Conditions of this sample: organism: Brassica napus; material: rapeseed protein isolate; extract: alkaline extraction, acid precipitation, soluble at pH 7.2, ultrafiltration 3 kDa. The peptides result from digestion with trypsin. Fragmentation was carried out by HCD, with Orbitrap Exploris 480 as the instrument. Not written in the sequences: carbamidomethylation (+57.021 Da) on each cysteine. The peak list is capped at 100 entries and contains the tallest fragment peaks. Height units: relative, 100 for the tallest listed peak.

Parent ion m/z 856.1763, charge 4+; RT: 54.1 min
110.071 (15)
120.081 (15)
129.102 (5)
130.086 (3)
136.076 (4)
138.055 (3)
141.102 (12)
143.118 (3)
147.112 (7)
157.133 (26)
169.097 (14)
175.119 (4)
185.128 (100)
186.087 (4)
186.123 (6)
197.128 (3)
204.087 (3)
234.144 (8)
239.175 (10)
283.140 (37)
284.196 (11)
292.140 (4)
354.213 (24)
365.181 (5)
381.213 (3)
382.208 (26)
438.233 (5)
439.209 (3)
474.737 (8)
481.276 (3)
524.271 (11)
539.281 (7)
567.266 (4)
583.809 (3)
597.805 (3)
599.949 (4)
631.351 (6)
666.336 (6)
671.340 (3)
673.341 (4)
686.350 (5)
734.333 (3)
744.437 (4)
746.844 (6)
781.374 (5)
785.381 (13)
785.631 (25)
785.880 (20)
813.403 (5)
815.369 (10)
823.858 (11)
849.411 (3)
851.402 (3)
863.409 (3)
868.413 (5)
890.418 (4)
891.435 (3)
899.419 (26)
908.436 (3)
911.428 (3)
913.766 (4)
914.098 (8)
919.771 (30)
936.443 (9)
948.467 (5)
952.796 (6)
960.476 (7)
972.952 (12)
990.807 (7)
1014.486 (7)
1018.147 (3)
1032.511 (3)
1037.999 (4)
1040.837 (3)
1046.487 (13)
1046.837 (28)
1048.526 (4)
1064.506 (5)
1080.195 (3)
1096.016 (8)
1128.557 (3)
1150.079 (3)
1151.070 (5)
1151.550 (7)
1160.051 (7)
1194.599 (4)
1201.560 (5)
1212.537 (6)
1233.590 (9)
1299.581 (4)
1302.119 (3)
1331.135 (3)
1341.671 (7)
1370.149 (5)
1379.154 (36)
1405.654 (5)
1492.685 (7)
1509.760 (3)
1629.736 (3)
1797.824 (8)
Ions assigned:
147.112  y1 +K
234.144  y2 +S
381.213  y3 +F
438.233  y4 +G
539.281  y5 +T
686.350  y6 +F
849.411  y7 +Y
936.443  y8 +S
1064.506  y9 +Q
1201.560  y10 +H
1405.654  y12 +GF
1492.685  y13 +S
746.844  y13(2+)
1629.736  y14 +H
815.369  y14(2+)
1797.824  y16 +PA
899.419  y16(2+)
599.949  y16(3+)
972.952  y17(2+) +F
1046.487  y18(2+) +F
1096.016  y19(2+) +V
1160.051  y20(2+) +Q
1233.590  y21(2+) +F
1302.119  y22(2+) +H
868.413  y22(3+)
1379.154  y24(2+) +PG
919.771  y24(3+)
952.796  y25(3+) +V
990.807  y26(3+) +N
1046.837  y28(3+) +PA
785.381  y28(4+)
185.128  b2 +IA
284.196  b3 +V
129.102  y1-18
130.086  y1-17
890.418  y16-18(2+)
1370.149  y24-18(2+)
744.437  b8-18
157.133  a2
141.102  int PA-28
169.097  int PA
186.087  int AN
197.128  int VP
283.140  int PAN
292.140  int PGH
382.208  int VPAN
439.209  int PGHF
567.266  int PGHFQ
666.336  int PGHFQV
110.071  imm H
120.081  imm F
136.076  imm Y
785.631  y28(4+) isotope
785.880  y28(4+) 2nd isotope
Sequences that fit: {"IAVPANVPGHFQVFFPAHSGFHQSYFTGFSK": "confident"}
Mods: none | Monoisotopic mass: 3420.6833 Da | Explained intensity: 74% | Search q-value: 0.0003 | From protein: (rape) hypothetical protein (BnaA01g24560D, A0A078H9R3) | Species: Brassica napus